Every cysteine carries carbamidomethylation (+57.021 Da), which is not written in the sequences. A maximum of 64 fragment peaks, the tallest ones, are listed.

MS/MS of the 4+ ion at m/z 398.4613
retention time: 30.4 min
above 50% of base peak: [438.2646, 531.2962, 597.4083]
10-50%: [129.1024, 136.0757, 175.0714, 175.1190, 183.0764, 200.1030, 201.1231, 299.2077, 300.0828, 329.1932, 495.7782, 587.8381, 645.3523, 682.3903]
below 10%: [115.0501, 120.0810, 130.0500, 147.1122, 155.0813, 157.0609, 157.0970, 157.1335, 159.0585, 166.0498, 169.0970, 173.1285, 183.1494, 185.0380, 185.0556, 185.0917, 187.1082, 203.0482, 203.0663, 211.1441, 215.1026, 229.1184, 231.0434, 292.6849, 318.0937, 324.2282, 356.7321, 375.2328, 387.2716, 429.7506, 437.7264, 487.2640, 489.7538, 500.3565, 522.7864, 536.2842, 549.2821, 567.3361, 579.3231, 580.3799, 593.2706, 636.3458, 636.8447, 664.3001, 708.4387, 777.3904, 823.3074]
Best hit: VDSDLADYKLRAQP (confidence 90%)
Modifications: none
Elemental formula: C69H111N19O24
Monoisotopic mass: 1589.8049 Da
Intensity explained: 39%
Backbone bonds with an ion: 8 of 13
Protein: Phosphatidylinositol polyphosphate 5-phosphatase type IV (INPP5E, Q9NRR6)
Residues: 212-225
Order taken from the database: V1-D2, L10-P14
Fragment annotation: 292.6849 y5++, 356.7321 y6++, 438.2646 y7++, 495.7782 y8++, 531.2962 y9++, 587.8381 y10++, 645.3523 y11++, 215.1026 b2+, 567.3361 y5-NH3+, 429.7506 y7-NH3++, 487.2640 y8-NH3++, 522.7864 y9-NH3++, 579.3231 y10-NH3++, 636.3458 y11-H2O++, 636.8447 y11-NH3++, 187.1082 a2+, 136.0757 Imm-Y

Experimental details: Sample source (organism): Homo sapiens. The fragments were produced by HCD.